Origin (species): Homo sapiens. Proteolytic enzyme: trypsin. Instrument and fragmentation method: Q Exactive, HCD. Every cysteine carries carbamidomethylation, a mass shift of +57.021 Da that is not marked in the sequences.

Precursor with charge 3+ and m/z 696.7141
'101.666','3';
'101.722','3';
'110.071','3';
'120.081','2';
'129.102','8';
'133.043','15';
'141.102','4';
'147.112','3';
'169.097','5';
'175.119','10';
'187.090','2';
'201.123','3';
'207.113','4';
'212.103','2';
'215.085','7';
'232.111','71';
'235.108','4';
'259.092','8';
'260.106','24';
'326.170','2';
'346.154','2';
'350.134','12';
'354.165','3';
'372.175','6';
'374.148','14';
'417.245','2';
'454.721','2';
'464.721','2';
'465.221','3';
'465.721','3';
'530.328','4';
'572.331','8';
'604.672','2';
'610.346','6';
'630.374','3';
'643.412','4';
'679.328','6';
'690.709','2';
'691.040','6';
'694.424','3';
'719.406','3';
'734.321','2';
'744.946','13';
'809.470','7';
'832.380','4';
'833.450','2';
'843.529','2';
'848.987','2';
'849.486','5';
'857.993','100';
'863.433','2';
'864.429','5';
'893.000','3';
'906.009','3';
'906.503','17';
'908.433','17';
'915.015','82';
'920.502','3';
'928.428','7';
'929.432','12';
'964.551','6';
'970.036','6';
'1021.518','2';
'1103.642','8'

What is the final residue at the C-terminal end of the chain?
Arginine [R].

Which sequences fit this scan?
CVNPETKRPYTVILIER (99%)

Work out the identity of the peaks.
133.043: a1
175.119: y1
201.123: internal TV
212.103: internal NP
232.111: a2
260.106: b2
346.154: a3
374.148: b3
417.245: y3
530.328: y4
572.331: y14^3
610.346: y15^3
630.374: y10^2
643.412: y5
690.709: prec-H2O^3
691.040: prec-NH3^3
694.424: y11^2
744.946: y12^2
809.470: y13^2
843.529: y7
848.987: y14-H2O^2
849.486: y14-NH3^2
857.993: y14^2
906.009: y15-H2O^2
906.503: y15-NH3^2
915.015: y15^2
964.551: y16^2
1103.642: y9